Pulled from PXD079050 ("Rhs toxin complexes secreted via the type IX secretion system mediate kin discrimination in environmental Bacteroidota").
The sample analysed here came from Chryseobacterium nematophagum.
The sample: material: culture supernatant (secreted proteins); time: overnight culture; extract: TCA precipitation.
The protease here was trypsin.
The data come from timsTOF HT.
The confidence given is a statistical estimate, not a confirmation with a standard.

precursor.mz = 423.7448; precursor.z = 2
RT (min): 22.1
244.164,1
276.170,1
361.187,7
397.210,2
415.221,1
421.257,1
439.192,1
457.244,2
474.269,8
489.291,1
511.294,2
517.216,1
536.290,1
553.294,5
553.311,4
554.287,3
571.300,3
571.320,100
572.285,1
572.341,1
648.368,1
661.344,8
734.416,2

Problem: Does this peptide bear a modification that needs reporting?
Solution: No, none.

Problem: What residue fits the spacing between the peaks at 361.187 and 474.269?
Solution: Peak-to-peak difference 113.082; matches leucine or isoleucine (L/I), residue mass 113.084.

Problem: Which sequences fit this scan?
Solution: FKPLADR
Match probability: 90%

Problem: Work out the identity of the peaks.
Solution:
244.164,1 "unassigned"
276.170,1 "b2"
361.187,7 "y3"
397.210,2 "int PLAD"
415.221,1 "unassigned"
421.257,1 "unassigned"
439.192,1 "unassigned"
457.244,2 "y4-17"
474.269,8 "y4"
489.291,1 "unassigned"
511.294,2 "unassigned"
517.216,1 "unassigned"
536.290,1 "unassigned"
553.294,5 "unassigned"
553.311,4 "y5-18"
554.287,3 "y5-17"
571.300,3 "unassigned"
571.320,100 "y5"
572.285,1 "unassigned"
572.341,1 "unassigned"
648.368,1 "unassigned"
661.344,8 "unassigned"
734.416,2 "unassigned"

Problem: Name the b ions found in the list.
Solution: b2.

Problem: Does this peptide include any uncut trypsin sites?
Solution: No missed cleavages.

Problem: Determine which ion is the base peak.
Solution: At m/z 571.320: y5, corresponding to the last 5 residues (PLADR), charge 1+.